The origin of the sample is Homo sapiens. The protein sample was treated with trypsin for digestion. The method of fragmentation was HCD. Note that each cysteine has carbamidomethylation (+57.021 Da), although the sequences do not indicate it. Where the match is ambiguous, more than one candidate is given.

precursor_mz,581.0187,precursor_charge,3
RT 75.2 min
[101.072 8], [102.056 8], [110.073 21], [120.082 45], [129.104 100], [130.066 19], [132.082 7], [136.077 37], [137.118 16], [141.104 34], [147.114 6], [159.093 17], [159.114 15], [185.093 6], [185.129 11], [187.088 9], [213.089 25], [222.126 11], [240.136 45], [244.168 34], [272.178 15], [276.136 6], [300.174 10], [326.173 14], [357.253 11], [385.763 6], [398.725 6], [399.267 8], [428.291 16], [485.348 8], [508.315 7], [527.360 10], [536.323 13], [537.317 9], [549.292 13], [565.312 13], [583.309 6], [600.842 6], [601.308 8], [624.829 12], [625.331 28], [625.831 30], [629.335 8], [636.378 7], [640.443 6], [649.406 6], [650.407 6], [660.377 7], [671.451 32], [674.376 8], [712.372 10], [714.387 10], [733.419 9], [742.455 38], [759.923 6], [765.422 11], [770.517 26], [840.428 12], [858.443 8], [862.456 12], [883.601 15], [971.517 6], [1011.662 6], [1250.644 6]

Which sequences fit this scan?
EKPDIFQLVSVKLPK, 0.99

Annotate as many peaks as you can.
- 147.114: y1
- 244.168: y2
- 357.253: y3
- 485.348: y4
- 671.451: y6
- 770.517: y7
- 385.763: y7^2+
- 883.601: y8
- 1011.662: y9
- 742.455: y13^2+
- 583.309: b5
- 858.443: b7
- 971.517: b8
- 129.104: y1-H2O
- 240.136: b2-H2O
- 712.372: b6-H2O
- 840.428: b7-H2O
- 102.056: a1
- 326.173: int PDI
- 428.291: int SVKL
- 714.387: int PDIFQL
- 101.072: Imm-Q
- 120.082: Imm-F

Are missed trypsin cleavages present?
No cut occurred after K12, so the count is 1.